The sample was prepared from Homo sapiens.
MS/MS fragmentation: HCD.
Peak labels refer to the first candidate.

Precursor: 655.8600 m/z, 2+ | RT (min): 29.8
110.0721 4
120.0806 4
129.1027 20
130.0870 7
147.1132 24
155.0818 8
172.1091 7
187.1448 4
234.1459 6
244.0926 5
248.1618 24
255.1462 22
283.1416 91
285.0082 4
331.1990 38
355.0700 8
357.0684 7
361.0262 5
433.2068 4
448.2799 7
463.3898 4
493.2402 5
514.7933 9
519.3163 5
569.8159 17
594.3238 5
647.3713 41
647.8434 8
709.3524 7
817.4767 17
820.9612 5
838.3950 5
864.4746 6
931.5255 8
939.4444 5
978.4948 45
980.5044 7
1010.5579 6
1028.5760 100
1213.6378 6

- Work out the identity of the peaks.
  147.1132 y1 +K | 248.1618 y2 +T | 448.2799 y4 +SI | 519.3163 y5 +A | 647.3713 y7 +GA | 817.4767 y9 +GL | 931.5255 y10 +N | 1028.5760 y11 +P | 514.7933 y11 2+ | 155.0818 b2 +PG | 283.1416 b3 +Q | 129.1027 y1-H2O | 130.0870 y1-NH3 | 1010.5579 y11-H2O | 569.8159 y12-H2O 2+ | 255.1462 a3

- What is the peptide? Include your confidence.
  PGQPNGLGAASITK [99%]